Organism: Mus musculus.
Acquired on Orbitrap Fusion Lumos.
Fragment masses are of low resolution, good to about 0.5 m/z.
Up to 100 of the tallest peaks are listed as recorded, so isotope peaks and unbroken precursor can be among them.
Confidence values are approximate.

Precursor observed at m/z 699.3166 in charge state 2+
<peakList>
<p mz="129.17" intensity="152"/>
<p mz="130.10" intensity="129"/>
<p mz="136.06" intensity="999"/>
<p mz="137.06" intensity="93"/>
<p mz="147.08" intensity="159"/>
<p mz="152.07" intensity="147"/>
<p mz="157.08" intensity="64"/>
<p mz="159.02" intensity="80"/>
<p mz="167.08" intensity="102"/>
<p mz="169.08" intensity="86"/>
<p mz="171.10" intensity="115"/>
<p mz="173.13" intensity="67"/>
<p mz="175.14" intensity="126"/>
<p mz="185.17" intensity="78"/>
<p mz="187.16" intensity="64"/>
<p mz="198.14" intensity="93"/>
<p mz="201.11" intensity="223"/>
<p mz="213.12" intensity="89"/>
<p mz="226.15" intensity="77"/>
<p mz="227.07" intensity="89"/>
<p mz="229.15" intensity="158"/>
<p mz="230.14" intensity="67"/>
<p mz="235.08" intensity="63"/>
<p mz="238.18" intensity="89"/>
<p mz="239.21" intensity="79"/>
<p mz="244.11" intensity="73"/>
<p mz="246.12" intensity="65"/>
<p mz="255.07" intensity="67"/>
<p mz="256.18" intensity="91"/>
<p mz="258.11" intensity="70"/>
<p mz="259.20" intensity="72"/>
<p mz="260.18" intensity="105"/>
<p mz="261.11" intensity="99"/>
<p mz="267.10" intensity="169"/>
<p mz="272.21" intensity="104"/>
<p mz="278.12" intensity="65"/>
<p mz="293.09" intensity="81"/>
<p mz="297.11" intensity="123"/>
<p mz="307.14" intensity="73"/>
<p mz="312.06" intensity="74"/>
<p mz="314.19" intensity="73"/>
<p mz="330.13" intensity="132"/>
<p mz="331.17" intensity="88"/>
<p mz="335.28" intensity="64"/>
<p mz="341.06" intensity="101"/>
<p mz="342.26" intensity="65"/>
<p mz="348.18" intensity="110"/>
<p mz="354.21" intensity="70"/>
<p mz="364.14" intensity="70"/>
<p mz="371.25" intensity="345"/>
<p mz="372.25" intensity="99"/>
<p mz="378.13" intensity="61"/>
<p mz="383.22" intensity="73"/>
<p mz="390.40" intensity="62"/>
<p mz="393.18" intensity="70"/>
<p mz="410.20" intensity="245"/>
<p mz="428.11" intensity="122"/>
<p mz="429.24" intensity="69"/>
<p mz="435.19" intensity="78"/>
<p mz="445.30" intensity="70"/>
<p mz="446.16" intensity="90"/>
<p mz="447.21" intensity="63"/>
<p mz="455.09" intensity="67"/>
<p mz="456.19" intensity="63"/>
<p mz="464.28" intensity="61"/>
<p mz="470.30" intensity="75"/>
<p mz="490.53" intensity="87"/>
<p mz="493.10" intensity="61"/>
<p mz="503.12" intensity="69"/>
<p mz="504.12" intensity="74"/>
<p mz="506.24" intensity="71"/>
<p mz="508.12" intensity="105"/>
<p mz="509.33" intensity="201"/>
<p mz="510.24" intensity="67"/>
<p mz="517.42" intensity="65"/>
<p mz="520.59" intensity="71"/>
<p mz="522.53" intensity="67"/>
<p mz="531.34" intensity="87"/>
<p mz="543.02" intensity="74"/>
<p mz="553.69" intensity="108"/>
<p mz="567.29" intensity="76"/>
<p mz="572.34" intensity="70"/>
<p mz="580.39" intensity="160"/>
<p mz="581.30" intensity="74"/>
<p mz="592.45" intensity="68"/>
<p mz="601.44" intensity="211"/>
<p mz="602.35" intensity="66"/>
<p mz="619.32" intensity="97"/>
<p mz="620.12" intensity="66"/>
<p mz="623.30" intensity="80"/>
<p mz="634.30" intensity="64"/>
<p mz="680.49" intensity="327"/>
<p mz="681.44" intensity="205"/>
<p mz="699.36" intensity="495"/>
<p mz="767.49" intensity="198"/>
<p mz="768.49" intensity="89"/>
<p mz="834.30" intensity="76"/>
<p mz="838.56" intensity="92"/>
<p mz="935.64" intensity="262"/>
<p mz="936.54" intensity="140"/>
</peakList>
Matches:
* S[+79.9663]AGS[+79.9663]PASPLVPVR, probability 98%
PTMs: phosphorylation on S1 and phosphorylation on S4; Formula: C54H94N16O23P2; Calculated mass: 1396.6153 Da; Matched intensity: 20%; From protein: Potassium/sodium hyperpolarization-activated cyclic nucleotide-gated channel 3 (Hcn3, O88705); Protein positions: 648-660; Precursor neutral mass: 1396.619 Da
Ion assignments:
175.14 y(1)
371.25 y(3)
470.30 y(4)
680.49 y(6)
767.49 y(7)
838.56 y(8)
935.64 y(9)
580.39 y(11)^2
157.08 y(1)-H2O
256.18 y(2)-H2O
354.21 y(3)-NH3
198.14 b(3)-H3PO4
278.12 b(3)-H2O
372.25 y(3) isotope
768.49 y(7) isotope
936.54 y(9) isotope